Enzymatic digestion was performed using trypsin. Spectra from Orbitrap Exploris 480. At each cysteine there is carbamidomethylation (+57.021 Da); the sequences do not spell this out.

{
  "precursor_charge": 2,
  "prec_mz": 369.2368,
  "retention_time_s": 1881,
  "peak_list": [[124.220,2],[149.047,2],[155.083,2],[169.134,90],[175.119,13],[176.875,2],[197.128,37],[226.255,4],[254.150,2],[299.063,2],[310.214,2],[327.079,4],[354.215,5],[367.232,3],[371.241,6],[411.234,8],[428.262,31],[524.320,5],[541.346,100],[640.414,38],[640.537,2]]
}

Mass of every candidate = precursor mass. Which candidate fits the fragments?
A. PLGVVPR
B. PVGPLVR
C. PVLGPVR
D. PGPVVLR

Answer C: PVLGPVR. The b and y ions that match come to 4 for A, 5 for B, 8 for C and 3 for D.

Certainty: firm
Peak identities: {"175.119": "y1", "371.241": "y3", "428.262": "y4", "541.346": "y5", "640.414": "y6", "197.128": "b2", "310.214": "b3", "367.232": "b4", "354.215": "y3-NH3", "411.234": "y4-NH3", "524.320": "y5-NH3", "169.134": "a2", "155.083": "internal GP", "254.150": "internal GPV"}